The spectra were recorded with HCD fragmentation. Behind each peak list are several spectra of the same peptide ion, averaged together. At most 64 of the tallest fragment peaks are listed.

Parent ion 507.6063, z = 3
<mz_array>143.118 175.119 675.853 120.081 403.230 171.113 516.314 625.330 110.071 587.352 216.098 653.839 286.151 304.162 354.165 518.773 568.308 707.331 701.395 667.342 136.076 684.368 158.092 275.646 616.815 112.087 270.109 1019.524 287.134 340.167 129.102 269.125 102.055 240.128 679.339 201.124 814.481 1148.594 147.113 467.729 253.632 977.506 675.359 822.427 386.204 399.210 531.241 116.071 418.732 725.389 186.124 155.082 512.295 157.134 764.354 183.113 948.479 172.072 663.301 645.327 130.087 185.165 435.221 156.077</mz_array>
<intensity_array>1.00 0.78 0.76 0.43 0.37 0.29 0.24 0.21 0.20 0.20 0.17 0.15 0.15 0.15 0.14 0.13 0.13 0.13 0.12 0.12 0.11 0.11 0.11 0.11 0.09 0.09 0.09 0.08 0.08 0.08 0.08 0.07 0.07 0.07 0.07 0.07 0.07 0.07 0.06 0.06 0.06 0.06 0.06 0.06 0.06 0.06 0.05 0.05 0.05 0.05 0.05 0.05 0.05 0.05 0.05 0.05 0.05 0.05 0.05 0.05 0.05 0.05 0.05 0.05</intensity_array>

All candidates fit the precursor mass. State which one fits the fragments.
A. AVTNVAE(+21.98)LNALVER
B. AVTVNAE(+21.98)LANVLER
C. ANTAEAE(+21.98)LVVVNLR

A

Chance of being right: 99%
Interpreted peaks:
102.06 imm. E
112.09 imm. R-NH3
143.12 a2
158.09 y1-NH3
171.11 b2
175.12 y1
183.11 internal VT-H2O
201.12 internal VT
216.10 internal TN
286.15 y2-H2O
287.13 y2-NH3
304.16 y2
386.20 b4
403.23 y3
435.22 internal VAE(+21.98)L
516.31 y4
518.77 y9 2+
568.31 y10 2+
587.35 y5
616.82 y11-NH3 2+
625.33 y11 2+
667.34 y12-NH3 2+
675.85 y12 2+
679.34 a7
684.37 y6-NH3
701.40 y6
707.33 b7
725.39 y13 2+
814.48 y7
948.48 y8-NH3
1019.52 y9-NH3